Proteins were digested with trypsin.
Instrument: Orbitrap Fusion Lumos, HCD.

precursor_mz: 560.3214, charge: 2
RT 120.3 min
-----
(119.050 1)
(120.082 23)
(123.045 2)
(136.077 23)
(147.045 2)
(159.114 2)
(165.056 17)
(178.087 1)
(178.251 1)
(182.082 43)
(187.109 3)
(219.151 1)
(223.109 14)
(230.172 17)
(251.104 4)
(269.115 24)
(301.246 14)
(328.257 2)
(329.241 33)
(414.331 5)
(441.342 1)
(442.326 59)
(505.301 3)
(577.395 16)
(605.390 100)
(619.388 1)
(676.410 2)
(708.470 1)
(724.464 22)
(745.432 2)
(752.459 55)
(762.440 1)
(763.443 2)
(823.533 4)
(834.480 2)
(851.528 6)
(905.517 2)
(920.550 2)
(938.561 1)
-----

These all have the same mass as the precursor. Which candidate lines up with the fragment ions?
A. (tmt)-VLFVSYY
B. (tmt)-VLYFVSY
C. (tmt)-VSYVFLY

Answer B: (tmt)-VLYFVSY.

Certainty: very strong
Peak labels:
y1 +Y: 182.082
y2 +S: 269.115
b1 +(tmt)-V: 329.241
b2 +L: 442.326
b3 +Y: 605.390
b4 +F: 752.459
b5 +V: 851.528
b6 +S: 938.561
y2-H2O: 251.104
b6-H2O: 920.550
a1: 301.246
a2: 414.331
a3: 577.395
a4: 724.464
a5: 823.533
int(VS-CO): 159.114
int(VS): 187.109
imm(F): 120.082
imm(Y): 136.077
intact tag: 230.172